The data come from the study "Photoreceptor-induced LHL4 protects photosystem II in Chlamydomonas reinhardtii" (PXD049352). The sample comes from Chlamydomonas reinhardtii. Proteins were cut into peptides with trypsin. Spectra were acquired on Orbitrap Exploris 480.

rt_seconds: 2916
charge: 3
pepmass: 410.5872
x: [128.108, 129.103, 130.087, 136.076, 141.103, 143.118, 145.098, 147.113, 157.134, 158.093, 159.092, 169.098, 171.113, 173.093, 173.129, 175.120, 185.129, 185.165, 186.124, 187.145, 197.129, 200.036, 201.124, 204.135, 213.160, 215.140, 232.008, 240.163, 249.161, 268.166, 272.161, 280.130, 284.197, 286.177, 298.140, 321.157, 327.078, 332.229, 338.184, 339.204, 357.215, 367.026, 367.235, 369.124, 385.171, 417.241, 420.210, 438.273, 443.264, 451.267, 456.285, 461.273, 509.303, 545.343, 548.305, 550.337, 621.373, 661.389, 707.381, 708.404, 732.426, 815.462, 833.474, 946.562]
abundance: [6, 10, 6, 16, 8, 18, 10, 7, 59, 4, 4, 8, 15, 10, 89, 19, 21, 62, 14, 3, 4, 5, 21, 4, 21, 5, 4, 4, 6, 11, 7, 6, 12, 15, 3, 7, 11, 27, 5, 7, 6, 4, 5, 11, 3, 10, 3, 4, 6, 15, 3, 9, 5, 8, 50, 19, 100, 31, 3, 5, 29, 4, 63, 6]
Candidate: IVAITALSEK(+57.02)K (prob. 75%); another sequence or form (prob. 25%)
Precursor neutral mass: 1228.740 Da
Ion assignments: 147.113 is y(1), 332.229 is y(2), 461.273 is y(3), 548.305 is y(4), 661.389 is y(5), 732.426 is y(6), 833.474 is y(7), 417.241 is y(7)++, 946.562 is y(8), 509.303 is y(9)++, 213.160 is b(2), 284.197 is b(3), 129.103 is y(1)-H2O, 130.087 is y(1)-NH3, 443.264 is y(3)-H2O, 815.462 is y(7)-H2O, 185.165 is a(2), 268.166 is internal-AIT-H2O, 272.161 is internal-ALS, 286.177 is internal-AIT, 357.215 is internal-AITA